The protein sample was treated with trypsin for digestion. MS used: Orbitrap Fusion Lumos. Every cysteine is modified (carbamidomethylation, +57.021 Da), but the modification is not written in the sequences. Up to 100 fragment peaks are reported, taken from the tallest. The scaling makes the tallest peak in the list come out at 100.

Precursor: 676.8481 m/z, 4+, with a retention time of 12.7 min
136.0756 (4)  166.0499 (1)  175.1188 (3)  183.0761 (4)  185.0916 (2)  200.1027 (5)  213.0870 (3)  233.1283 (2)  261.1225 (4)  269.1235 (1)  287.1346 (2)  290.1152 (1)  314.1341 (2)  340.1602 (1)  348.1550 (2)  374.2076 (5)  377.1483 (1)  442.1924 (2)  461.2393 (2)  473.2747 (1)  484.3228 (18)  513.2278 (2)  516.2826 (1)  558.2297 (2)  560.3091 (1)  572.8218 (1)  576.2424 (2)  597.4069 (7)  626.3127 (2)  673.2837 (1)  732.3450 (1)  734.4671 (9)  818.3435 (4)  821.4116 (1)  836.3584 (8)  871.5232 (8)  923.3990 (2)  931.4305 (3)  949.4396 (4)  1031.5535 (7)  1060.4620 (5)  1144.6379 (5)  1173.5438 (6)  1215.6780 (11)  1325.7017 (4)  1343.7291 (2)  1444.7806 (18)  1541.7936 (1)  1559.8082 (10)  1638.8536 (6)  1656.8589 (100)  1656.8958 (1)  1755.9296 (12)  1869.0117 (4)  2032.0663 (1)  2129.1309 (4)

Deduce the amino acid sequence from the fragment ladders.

In neutral form, the 4+ precursor at m/z 676.8481 has a mass of 2703.363 Da.

y fragments, read from the C-terminus, starting with one water and one proton (19.018):
y1 175.1188: +156.1010 = R
y ion 484.3228: +309.2040 = residues left unassigned
y ion 597.4069: +113.0841 = L/I
y ion 734.4671: +137.0602 = H
y ion 871.5232: +137.0561 = H
y ion 1031.5535: +160.0303 = C(+57.02)
y ion 1144.6379: +113.0844 = L/I
y ion 1215.6780: +71.0401 = A
y ion 1343.7291: +128.0511 = Q
y ion 1444.7806: +101.0515 = T
y ion 1559.8082: +115.0276 = D
y ion 1656.8589: +97.0507 = P
y ion 1755.9296: +99.0707 = V
y ion 1869.0117: +113.0821 = L/I
y ion 2032.0663: +163.0546 = Y
y ion 2129.1309: +97.0646 = P
Difference between MH+ and the last y ion: 575.24 = residues left unassigned

b series | from N-terminus | start H+ (1.007):
b2 200.1027: +199.0954 = a gap, perhaps A + Q
b3 287.1346: +87.0319 = S
b ion 576.2424: +289.1078 = residues left unassigned
b ion 836.3584: +260.1160 = a gap, perhaps L/I + M(+15.99), or P + Y
b ion 949.4396: +113.0812 = L/I

So far the sequence reads [199.0954]S[289.1078]PYLVPDTQALCHHL[309.2040]R, with masses in place of the unread parts. Leu and Ile weigh the same, so both are written L.

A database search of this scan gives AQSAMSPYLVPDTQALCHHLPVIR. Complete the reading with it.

- AQ: calculated 199.096, observed 199.0954
- AMS: calculated 289.110, observed 289.1078
- PVI: calculated 309.205, observed 309.2040
Calculated mass 2703.363 Da; observed 2703.363 Da.

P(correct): 99%
Annotated peaks: {"y1": 175.1188, "y4": 484.3228, "y5": 597.4069, "y6": 734.4671, "y7": 871.5232, "y8": 1031.5535, "y8++": 516.2826, "y9": 1144.6379, "y9++": 572.8218, "y10": 1215.6780, "y11": 1343.7291, "y12": 1444.7806, "y13": 1559.8082, "y14": 1656.8589, "y15": 1755.9296, "y16": 1869.0117, "y17": 2032.0663, "y18": 2129.1309, "b2": 200.1027, "b3": 287.1346, "b6": 576.2424, "b8": 836.3584, "b9": 949.4396, "y13-H2O": 1541.7936, "y14-H2O": 1638.8536, "b2-NH3": 183.0761, "b3-H2O": 269.1235, "b4-H2O": 340.1602, "b6-H2O": 558.2297, "b8-H2O": 818.3435, "b9-H2O": 931.4305, "internal-SP": 185.0916, "internal-PD": 213.0870, "internal-PY-CO": 233.1283, "internal-PY": 261.1225, "internal-SAM": 290.1152, "internal-PDT": 314.1341, "internal-SPY": 348.1550, "internal-PYL": 374.2076, "internal-SAMS": 377.1483, "internal-PDTQ": 442.1924, "internal-SPYL": 461.2393, "internal-PYLV": 473.2747, "internal-PDTQA": 513.2278, "internal-PDTQAL": 626.3127, "immonium Y": 136.0756}